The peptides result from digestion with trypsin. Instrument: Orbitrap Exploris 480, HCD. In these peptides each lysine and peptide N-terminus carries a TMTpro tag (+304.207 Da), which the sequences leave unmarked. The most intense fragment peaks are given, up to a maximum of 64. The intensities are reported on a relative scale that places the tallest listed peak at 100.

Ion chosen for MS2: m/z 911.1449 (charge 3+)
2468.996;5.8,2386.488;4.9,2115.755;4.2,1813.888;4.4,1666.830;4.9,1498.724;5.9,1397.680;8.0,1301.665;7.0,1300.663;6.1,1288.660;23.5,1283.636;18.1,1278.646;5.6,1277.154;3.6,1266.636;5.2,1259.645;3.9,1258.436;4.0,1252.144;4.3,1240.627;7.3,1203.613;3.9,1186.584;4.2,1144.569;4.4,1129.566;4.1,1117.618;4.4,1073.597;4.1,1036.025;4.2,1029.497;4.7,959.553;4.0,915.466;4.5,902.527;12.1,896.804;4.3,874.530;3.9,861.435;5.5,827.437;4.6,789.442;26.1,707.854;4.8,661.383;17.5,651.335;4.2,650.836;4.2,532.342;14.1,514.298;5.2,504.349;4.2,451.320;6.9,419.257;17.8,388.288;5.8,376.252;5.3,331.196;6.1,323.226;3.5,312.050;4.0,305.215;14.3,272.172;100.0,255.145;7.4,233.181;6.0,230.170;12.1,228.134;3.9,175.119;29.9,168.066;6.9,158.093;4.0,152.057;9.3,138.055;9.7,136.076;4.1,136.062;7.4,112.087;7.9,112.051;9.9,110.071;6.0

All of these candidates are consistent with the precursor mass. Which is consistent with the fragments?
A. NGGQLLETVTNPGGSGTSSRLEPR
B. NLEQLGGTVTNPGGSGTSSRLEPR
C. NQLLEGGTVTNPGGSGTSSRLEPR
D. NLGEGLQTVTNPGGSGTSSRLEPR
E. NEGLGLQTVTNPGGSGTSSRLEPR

B fits best.

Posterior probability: 0.99
Fragment matches:
ion	m/z
R-NH3 immonium	112.087
y1-NH3	158.093
y1	175.119
int LGG	228.134
y2-NH3	255.145
y2	272.172
tag ion	305.215
b1	419.257
a2	504.349
y4	514.298
b2	532.342
y13 2+	650.836
y13 2+ isotope	651.335
b3	661.383
y14 2+	707.854
b4	789.442
y7-NH3	827.437
a5	874.530
b5	902.527
y19 2+	915.466
b6	959.553
y21 2+	1036.025
b8	1117.618
y11-NH3	1129.566
y12-NH3	1186.584
y12	1203.613
y13-NH3	1283.636
y13	1300.663
y13 isotope	1301.665
y14-NH3	1397.680
y15-NH3	1498.724